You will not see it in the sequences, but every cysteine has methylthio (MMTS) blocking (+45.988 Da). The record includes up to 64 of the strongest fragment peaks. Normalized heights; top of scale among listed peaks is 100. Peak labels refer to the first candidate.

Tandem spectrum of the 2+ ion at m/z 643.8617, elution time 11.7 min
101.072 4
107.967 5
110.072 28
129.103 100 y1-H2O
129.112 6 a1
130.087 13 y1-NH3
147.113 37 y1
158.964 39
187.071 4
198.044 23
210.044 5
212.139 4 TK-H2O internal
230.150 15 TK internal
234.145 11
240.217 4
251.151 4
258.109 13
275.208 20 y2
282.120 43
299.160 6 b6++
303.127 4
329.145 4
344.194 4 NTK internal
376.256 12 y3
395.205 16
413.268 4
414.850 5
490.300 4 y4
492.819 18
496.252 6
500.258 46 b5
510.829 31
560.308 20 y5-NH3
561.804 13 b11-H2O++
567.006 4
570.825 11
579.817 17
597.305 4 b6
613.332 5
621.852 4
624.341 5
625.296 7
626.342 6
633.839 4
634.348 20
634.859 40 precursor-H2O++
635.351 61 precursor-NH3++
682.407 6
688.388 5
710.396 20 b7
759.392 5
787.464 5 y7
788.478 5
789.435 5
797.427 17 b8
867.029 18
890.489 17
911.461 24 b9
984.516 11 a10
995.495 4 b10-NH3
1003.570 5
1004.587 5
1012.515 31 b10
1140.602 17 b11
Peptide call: RSNAAPLSNTKK (very strong)
Theoretical neutral mass: 1285.7102 Da
Error: -1.1 ppm
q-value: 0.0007
Measured neutral mass: 1285.709 Da

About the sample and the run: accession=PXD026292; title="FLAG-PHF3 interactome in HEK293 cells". The sample was taken from Homo sapiens. The study identifies PHF3 as a reader of the phosphorylated RNA polymerase II C-terminal domain and a regulator of transcription and mRNA stability. This dataset maps the PHF3 interactome: FLAG-tagged PHF3 was transiently expressed in HEK293T cells and immunoprecipitated with anti-FLAG beads, with empty-vector immunoprecipitations as controls, across several independent experiments. Sample conditions: strain: HEK293T; material: cells (anti-FLAG immunoprecipitate); time: 48 h after transfection. Digestion enzyme: trypsin. Data were collected with HCD fragmentation on Q Exactive.